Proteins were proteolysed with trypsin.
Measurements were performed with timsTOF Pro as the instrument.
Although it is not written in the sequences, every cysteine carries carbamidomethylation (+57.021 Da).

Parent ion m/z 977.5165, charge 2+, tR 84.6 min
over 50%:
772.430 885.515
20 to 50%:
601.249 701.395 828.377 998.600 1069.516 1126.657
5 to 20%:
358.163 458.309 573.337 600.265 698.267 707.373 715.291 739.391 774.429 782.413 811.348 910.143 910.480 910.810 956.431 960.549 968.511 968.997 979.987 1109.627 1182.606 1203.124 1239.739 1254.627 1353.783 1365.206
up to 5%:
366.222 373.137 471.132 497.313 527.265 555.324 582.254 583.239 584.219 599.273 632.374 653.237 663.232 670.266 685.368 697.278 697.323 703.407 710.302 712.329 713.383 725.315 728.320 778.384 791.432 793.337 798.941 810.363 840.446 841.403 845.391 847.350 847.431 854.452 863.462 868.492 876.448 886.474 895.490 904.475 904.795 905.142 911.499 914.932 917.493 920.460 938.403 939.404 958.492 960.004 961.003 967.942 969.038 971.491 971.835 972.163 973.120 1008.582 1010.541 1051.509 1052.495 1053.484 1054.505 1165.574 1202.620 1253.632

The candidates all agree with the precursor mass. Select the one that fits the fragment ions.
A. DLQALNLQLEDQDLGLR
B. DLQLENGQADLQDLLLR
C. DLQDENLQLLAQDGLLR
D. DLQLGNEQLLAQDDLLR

Answer: C

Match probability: 99%
Fragment matches: 458.31 = y4; 573.34 = y5; 701.40 = y6; 772.43 = y7; 885.52 = y8; 998.60 = y9; 1126.66 = y10; 1239.74 = y11; 1353.78 = y12; 863.46 = y15++; 601.25 = b5; 715.29 = b6; 828.38 = b7; 956.43 = b8; 1069.52 = b9; 1182.61 = b10; 1253.63 = b11; 555.32 = y5-H2O; 868.49 = y8-NH3; 1109.63 = y10-NH3; 854.45 = y15-H2O++; 911.50 = y16-NH3++; 583.24 = b5-H2O; 584.22 = b5-NH3; 697.28 = b6-H2O; 698.27 = b6-NH3; 810.36 = b7-H2O; 811.35 = b7-NH3; 939.40 = b8-NH3; 1051.51 = b9-H2O; 1052.50 = b9-NH3; 1165.57 = b10-NH3; 968.51 = precursor-H2O++; 969.00 = precursor-NH3++; 373.14 = int. QDE